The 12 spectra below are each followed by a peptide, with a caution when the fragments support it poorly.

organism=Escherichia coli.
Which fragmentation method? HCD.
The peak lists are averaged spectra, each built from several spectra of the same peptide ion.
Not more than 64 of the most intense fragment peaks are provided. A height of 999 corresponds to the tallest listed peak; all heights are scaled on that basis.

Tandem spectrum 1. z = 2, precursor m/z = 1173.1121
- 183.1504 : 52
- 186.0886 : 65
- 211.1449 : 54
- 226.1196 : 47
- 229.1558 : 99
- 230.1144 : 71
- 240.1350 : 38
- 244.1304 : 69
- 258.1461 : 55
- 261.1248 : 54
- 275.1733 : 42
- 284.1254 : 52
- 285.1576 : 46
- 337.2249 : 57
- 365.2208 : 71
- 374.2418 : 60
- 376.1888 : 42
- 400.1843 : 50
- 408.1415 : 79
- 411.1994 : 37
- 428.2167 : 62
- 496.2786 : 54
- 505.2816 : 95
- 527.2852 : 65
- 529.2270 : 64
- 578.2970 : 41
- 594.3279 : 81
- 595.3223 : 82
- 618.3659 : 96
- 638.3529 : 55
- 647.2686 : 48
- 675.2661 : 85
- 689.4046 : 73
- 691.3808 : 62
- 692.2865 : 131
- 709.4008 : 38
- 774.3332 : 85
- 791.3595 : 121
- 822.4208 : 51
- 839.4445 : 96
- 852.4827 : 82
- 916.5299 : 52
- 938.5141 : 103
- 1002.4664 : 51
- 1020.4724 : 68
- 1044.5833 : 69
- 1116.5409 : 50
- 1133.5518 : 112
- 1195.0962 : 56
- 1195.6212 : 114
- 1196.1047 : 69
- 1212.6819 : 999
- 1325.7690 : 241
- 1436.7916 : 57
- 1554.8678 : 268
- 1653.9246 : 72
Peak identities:
y12 1212.6819
y15 1554.8678
y13 1325.7690
b6 692.2865
b7 791.3595
b10 1133.5518
y5 618.3659
y4 505.2816
b6-NH3 675.2661
b7-NH3 774.3332
int. DEY 408.1415
y6 689.4046
y16 1653.9246
int. TQ 230.1144
y10 1044.5833
b9 1020.4724
b2 186.0886
b5 529.2270
y3 374.2418
y14-NH3 1436.7916
y2-NH3 258.1461
int. LP 211.1449
int. LP-CO 183.1504
y8 916.5299
b9-H2O 1002.4664
b10-NH3 1116.5409
b4 400.1843
int. PAG 226.1196
b3 285.1576
y2 275.1733
int. PAGAN 411.1994
Assignment: ANVDEYVTQLPAGANLALMVQK
Assignment confidence: 99%
Runners-up: none close
Modified residues: none

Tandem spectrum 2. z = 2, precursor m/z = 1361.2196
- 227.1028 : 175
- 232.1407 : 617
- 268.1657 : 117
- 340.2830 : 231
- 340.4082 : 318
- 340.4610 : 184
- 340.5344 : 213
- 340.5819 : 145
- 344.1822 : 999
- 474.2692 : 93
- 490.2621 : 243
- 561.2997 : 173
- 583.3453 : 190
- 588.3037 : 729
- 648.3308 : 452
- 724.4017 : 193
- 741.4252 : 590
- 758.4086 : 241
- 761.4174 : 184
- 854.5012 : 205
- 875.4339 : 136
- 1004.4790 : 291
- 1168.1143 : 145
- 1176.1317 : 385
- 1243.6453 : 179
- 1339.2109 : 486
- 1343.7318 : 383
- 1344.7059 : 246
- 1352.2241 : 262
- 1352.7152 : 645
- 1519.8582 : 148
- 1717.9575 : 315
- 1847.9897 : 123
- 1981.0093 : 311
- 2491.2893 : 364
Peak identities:
p-NH3++ 1352.7152
y2 232.1407
y7 741.4252
y21++ 1176.1317
y16 1717.9575
b18 1981.0093
b9 1004.4790
p-H2O++ 1352.2241
y8 854.5012
y7-NH3 724.4017
y14 1519.8582
b8 875.4339
int. PAV 268.1657
y4 474.2692
Assignment: AVAEQGYREPTPIQQQAIPAVLEGR
Assignment confidence: 90%
Runners-up: none close
Modified residues: none
Protein's organism: Escherichia coli

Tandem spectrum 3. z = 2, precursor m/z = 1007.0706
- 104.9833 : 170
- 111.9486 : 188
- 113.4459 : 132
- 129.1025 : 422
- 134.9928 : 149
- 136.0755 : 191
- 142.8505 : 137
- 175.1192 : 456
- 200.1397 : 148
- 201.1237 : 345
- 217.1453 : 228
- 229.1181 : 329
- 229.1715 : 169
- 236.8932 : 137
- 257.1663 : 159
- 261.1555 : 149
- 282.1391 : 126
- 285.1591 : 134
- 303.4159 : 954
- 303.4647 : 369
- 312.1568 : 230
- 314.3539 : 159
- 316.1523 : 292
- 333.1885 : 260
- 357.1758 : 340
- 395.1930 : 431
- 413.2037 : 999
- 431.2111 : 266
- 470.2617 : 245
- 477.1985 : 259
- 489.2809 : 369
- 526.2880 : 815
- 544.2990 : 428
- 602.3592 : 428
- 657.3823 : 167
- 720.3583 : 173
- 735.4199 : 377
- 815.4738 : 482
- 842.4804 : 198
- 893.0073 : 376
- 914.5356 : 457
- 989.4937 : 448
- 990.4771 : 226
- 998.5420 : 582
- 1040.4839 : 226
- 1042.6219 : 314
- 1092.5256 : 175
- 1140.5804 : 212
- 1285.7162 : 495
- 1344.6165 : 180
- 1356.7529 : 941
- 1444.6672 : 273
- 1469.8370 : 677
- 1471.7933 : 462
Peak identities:
b4-H2O 413.2037
y13 1356.7529
b5-H2O 526.2880
y14 1469.8370
p-NH3++ 998.5420
y12 1285.7162
y8 815.4738
y9 914.5356
y1 175.1192
b5 544.2990
y6 602.3592
y14++ 735.4199
y17++ 893.0073
y5 489.2809
a2 201.1237
b2 229.1181
y10 1042.6219
y3-NH3 316.1523
b4 431.2111
y3 333.1885
b3-H2O 312.1568
b8 842.4804
b6 657.3823
Assignment: DITTILANEKVNVLGVASR
Assignment confidence: 99%
Runners-up: none close
Modified residues: none
Protein's organism: Escherichia coli

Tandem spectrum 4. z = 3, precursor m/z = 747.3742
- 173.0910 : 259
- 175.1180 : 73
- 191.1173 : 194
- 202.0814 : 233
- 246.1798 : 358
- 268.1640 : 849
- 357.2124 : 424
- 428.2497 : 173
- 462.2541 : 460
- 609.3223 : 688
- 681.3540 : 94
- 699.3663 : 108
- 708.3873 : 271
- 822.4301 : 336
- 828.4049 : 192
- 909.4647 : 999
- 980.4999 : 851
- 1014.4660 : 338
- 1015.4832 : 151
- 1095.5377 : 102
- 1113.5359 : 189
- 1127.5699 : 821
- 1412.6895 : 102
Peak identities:
y8 909.4647
y9 980.4999
b3-H2O 268.1640
y10 1127.5699
y5 609.3223
y4 462.2541
b4 357.2124
y2 246.1798
b11 1014.4660
y7 822.4301
y6 708.3873
b2 173.0910
int. SN 202.0814
b9 828.4049
b12 1113.5359
b5 428.2497
b11 isotope 1015.4832
b8 699.3663
b12-H2O 1095.5377
y13 1412.6895
b8-H2O 681.3540
Assignment: ATLAAN(+0.98)GVEGEVFASNVFSEVK
Assignment confidence: 99%
Runners-up: none close
Modified residues: deamidation on N6
Protein's organism: Escherichia coli

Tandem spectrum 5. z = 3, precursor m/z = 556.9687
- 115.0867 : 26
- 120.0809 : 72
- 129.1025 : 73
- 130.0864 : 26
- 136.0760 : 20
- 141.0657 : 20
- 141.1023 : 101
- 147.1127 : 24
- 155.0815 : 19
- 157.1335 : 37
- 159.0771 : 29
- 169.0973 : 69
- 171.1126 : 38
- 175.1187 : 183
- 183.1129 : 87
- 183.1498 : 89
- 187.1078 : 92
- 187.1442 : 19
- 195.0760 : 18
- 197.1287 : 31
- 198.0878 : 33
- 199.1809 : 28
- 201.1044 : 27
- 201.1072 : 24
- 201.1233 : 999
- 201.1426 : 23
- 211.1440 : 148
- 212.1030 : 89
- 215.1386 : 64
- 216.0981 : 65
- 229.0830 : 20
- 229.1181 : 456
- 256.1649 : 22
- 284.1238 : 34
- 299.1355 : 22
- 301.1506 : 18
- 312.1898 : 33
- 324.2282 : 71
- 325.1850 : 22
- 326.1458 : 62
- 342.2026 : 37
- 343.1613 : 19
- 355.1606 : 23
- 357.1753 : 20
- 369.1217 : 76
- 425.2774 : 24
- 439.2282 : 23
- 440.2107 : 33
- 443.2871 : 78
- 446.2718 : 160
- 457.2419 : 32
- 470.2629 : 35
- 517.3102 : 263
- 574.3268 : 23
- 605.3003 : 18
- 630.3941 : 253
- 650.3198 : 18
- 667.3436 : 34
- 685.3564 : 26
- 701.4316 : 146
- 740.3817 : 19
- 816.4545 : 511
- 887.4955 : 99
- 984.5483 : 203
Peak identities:
a2 201.1233
y8 816.4545
b2 229.1181
y5 517.3102
y6 630.3941
y10 984.5483
y1 175.1187
y4 446.2718
y7 701.4316
int. PA-CO 141.1023
y9 887.4955
int. NP 212.1030
int. PA 169.0973
int. TN 216.0981
int. TL 215.1386
int. LG 171.1126
b3 342.2026
b5 470.2629
int. PAN(+0.98) 284.1238
b7-H2O 667.3436
int. TN-H2O 198.0878
int. TL-H2O 197.1287
int. GT 159.0771
b7 685.3564
int. PAN(+0.98)A 355.1606
int. ALA 256.1649
int. GT-H2O 141.0657
int. TL-CO 187.1442
Assignment: DLLGATNPAN(+0.98)ALAGTLR
Assignment confidence: 99%
Runners-up: none close
Modified residues: deamidation on N10
Protein's organism: Escherichia coli

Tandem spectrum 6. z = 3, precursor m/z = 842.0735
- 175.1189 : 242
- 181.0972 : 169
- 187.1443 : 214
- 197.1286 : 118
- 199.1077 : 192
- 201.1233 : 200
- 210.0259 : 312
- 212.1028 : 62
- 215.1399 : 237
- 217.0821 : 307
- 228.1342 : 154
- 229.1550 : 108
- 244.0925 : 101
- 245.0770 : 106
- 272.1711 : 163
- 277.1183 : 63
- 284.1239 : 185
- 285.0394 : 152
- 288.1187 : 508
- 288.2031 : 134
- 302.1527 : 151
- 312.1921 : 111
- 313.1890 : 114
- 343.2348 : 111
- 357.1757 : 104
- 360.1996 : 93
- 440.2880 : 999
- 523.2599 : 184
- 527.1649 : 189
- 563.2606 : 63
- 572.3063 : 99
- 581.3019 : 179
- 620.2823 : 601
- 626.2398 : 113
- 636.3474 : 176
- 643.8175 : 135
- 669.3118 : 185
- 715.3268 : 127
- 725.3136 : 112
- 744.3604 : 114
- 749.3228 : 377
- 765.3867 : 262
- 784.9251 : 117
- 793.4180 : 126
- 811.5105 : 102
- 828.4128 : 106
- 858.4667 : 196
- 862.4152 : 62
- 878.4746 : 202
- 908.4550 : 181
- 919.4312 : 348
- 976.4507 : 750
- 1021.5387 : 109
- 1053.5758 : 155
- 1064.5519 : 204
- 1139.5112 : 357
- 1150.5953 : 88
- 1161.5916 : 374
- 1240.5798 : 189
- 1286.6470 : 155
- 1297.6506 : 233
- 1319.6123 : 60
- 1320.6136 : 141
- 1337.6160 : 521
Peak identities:
y10 1161.5916
y6 765.3867
y1 175.1189
y9 1064.5519
y7 878.4746
y4 523.2599
y10++ 581.3019
y5 636.3474
b3 302.1527
y3 360.1996
Assignment: AVMVGSMLAGTEESPGEIELYQGR
Assignment confidence: 90%
Runners-up: none close
Modified residues: none
Protein's organism: Escherichia coli

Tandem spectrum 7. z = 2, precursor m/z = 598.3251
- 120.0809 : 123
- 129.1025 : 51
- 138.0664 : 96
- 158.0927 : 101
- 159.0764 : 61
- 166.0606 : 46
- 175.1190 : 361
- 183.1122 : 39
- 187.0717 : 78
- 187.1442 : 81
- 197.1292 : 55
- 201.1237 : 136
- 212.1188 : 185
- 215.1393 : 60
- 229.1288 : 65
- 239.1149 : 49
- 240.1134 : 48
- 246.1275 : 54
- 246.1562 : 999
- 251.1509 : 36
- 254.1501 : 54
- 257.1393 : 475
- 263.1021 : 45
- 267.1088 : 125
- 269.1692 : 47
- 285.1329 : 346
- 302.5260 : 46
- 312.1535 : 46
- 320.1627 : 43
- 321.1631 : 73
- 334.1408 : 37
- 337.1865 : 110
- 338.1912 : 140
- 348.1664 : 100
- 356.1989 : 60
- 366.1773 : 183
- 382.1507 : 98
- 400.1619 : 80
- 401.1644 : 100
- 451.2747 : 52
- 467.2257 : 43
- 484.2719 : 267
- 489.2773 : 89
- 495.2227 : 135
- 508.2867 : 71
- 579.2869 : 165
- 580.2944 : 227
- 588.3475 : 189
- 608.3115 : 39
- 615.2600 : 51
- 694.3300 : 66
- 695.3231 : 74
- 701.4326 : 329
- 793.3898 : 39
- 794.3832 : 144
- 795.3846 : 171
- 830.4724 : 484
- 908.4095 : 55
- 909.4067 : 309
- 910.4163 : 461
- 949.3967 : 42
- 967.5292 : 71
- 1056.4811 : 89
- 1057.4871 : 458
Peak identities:
y7 830.4724
y1 175.1190
y6 701.4326
y8++ 484.2719
y5 588.3475
b3 366.1773
a2 201.1237
b4 495.2227
y1-NH3 158.0927
b3-H2O 348.1664
y4 489.2773
y8 967.5292
a4 467.2257
b5 608.3115
Assignment: DLHEIVNTVR
Assignment confidence: 99%
Runners-up: none close
Modified residues: none

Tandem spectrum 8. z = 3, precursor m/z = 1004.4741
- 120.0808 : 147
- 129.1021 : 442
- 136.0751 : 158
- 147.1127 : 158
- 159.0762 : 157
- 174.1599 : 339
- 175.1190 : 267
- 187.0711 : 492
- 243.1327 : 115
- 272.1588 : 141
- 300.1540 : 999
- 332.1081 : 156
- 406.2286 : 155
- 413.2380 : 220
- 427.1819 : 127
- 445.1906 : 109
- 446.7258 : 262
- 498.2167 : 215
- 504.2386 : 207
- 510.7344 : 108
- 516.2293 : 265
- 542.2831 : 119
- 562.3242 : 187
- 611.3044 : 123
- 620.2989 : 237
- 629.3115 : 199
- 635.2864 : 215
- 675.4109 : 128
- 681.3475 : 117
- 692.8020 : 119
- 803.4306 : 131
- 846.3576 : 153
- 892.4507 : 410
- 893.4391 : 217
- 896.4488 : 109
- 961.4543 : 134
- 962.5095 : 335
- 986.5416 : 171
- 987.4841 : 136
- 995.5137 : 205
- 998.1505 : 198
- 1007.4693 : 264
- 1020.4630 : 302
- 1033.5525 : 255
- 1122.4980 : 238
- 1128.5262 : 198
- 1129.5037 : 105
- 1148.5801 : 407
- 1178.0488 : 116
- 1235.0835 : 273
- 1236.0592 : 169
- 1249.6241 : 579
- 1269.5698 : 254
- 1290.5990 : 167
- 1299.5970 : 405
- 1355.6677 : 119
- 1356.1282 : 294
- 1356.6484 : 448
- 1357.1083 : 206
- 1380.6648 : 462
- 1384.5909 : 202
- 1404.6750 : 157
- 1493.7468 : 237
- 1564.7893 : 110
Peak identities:
b3 300.1540
b2 187.0711
b12 1356.6484
y8 892.4507
y1 175.1190
y9 1007.4693
y8++ 446.7258
y11 1269.5698
y10 1122.4980
y5 620.2989
b4 413.2380
y8 isotope 893.4391
y11++ 635.2864
y9++ 504.2386
y12 1384.5909
y20++ 1128.5262
y25-NH3++ 1404.6750
a2 159.0762
immonium F 120.0808
a3 272.1588
y12++ 692.8020
b5 542.2831
y21++ 1178.0488
int. EN(+0.98)VT 445.1906
Assignment: DALLEN(+0.98)VTVREDGTIDFDDGSKTENTR
Assignment confidence: 99%
Runners-up: none close
Modified residues: deamidation on N6
Protein's organism: Escherichia coli

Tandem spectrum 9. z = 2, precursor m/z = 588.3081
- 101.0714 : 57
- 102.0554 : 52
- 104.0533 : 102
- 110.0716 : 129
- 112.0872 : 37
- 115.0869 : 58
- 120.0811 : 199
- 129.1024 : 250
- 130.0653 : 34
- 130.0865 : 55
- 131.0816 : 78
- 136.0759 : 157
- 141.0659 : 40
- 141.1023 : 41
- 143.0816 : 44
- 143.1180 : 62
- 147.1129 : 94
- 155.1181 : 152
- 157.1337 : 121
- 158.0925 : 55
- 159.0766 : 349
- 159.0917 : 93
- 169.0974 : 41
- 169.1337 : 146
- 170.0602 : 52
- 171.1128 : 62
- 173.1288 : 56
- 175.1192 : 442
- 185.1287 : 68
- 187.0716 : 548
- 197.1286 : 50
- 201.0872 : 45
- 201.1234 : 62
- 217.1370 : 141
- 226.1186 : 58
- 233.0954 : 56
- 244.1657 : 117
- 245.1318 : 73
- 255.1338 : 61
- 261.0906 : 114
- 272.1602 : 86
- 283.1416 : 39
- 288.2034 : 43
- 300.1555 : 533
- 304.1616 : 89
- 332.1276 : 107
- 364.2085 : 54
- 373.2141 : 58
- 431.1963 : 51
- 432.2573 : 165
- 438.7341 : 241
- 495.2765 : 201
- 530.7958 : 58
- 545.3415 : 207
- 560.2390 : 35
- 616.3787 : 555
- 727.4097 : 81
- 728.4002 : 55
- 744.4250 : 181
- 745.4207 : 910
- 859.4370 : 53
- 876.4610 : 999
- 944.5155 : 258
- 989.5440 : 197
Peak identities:
y7 876.4610
y6 745.4207
y5 616.3787
b2 187.0716
b3 300.1555
y1 175.1192
a2 159.0766
y7++ 438.7341
y4 545.3415
y8++ 495.2765
y8 989.5440
y3 432.2573
int. LM-CO 217.1370
int. AL-CO 157.1337
int. ME 261.0906
int. MEA 332.1276
immonium M 104.0533
y2 304.1616
a3 272.1602
y6-H2O 727.4097
int. LM 245.1318
int. AL 185.1287
y9++ 530.7958
y6++ 373.2141
int. ME-CO 233.0954
y1-NH3 158.0925
y6-NH3 728.4002
y6-H2O++ 364.2085
y7-NH3 859.4370
immonium E 102.0554
b4 431.1963
int. EA 201.0872
immonium R-NH3 112.0872
b5 560.2390
Assignment: DALMEALKER
Assignment confidence: 99%
Runners-up: none close
Modified residues: none
Protein's organism: Escherichia coli

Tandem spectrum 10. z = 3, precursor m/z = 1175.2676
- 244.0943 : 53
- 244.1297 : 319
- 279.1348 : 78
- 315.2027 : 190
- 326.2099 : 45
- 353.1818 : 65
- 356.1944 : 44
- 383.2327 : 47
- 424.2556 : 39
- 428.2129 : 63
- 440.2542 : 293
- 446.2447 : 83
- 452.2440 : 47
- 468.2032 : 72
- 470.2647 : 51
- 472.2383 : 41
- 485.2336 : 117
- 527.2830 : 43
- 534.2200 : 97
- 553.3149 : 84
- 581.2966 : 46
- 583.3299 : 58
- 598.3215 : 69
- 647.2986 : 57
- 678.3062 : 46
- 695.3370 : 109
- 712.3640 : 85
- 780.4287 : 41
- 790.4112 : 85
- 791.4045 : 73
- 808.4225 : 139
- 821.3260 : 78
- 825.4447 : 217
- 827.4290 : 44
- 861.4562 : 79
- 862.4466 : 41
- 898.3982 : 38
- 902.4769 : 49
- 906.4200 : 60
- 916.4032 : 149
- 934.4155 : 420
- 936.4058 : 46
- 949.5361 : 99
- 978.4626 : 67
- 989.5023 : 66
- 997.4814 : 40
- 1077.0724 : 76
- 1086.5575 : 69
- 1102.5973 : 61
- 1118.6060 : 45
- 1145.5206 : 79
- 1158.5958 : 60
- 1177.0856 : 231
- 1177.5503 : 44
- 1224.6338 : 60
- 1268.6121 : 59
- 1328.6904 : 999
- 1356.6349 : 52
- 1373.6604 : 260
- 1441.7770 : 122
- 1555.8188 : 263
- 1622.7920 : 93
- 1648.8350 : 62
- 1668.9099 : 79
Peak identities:
y13 1328.6904
y15 1555.8188
y3 315.2027
y8 790.4112
b13-H2O++ 712.3640
y4 446.2447
y9 861.4562
y16 1668.9099
y8 isotope 791.4045
y10 989.5023
y11 1102.5973
int. EINL 470.2647
y9 isotope 862.4466
Assignment: C(+57.02)N(+0.98)DLRLLSSGPRAGLN(+0.98)EINLPELQAGSSIMPAK
Assignment confidence: 55%
Runners-up: C(+57.02)N(+0.98)DLRLLSSGPRAGLNEIN(+0.98)LPELQAGSSIMPAK, 15%; C(+57.02)NDLRLLSSGPRAGLN(+0.98)EIN(+0.98)LPELQAGSSIMPAK, 15%; none of these, 15%
The peaks do not settle the modification site.
Protein's organism: Escherichia coli

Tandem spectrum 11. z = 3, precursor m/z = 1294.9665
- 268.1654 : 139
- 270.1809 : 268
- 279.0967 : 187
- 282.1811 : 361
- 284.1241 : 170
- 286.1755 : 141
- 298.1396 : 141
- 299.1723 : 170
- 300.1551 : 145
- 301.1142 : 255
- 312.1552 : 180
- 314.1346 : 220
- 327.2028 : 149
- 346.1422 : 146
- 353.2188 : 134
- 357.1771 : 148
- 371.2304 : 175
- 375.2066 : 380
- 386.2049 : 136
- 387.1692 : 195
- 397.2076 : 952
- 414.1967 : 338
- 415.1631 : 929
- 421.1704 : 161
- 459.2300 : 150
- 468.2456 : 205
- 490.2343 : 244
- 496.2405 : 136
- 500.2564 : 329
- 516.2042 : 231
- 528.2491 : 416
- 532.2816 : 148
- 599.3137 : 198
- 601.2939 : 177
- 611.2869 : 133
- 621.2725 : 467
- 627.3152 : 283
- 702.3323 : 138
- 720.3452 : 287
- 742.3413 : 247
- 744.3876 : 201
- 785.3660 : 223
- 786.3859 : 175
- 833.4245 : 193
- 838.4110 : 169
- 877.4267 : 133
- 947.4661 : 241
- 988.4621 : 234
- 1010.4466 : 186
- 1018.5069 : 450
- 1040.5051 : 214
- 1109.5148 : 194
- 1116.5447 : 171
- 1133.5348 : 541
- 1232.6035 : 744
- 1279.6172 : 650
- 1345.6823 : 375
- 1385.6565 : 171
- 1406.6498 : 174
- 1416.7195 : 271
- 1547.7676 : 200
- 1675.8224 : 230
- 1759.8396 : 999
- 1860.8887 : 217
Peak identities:
y16 1759.8396
int. PLAD 397.2076
int. PDMA 415.1631
y11 1232.6035
b12 1279.6172
y10 1133.5348
y5 621.2725
y9 1018.5069
int. PDMAI 528.2491
y3 375.2066
y12 1345.6823
int. PLA 282.1811
int. DANL 414.1967
y6 720.3452
int. PDMAIV 627.3152
y13 1416.7195
b3 270.1809
int. DAN 301.1142
y4 490.2343
y8 947.4661
b10 988.4621
b16 1675.8224
b8-H2O 785.3660
int. TPD 314.1346
y17 1860.8887
b5-H2O 468.2456
y14 1547.7676
y7 833.4245
int. DY 279.0967
b4 371.2304
b11 1116.5447
int. ANL 299.1723
b16++ 838.4110
int. ADYA 421.1704
int. LVMD 459.2300
int. NLV 327.2028
int. VMD 346.1422
int. LAD 300.1551
int. ALT 286.1755
int. ALT-H2O 268.1654
b7 702.3323
b4-H2O 353.2188
Assignment: AVVTDDTTGQKYPLADYALTPDMAIVDANLVMDMPK
Assignment confidence: 99%
Runners-up: none close
Modified residues: none

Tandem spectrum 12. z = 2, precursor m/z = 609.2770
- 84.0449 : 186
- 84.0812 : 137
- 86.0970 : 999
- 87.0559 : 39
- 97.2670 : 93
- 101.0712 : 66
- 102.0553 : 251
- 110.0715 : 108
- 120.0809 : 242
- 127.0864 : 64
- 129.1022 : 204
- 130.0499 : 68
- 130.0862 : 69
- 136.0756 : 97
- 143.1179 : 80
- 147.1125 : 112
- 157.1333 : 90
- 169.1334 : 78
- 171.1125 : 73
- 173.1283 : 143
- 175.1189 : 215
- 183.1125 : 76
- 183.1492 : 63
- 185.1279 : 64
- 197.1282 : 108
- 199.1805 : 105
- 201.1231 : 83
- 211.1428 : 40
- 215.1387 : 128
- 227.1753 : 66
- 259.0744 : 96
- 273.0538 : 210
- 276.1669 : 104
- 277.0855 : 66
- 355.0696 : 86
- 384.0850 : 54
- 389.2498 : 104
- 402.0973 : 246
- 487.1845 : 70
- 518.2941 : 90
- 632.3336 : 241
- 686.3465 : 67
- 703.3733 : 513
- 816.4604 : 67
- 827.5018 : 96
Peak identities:
immonium L/I 86.0970
y6 703.3733
immonium E 102.0553
b3 402.0973
y5 632.3336
y1 175.1189
b2 273.0538
immonium E-H2O 84.0449
int. LT 215.1387
int. LT-H2O 197.1282
y3 389.2498
y2 276.1669
y4 518.2941
int. IA-CO 157.1333
y7 816.4604
y6-NH3 686.3465
int. IA 185.1279
b3-H2O 384.0850
immonium N 87.0559
Assignment: C(+39.99)EEIANELTR
Assignment confidence: 99%
Runners-up: none close
Modified residues: cyclised carbamidomethylation on C1
Protein's organism: Escherichia coli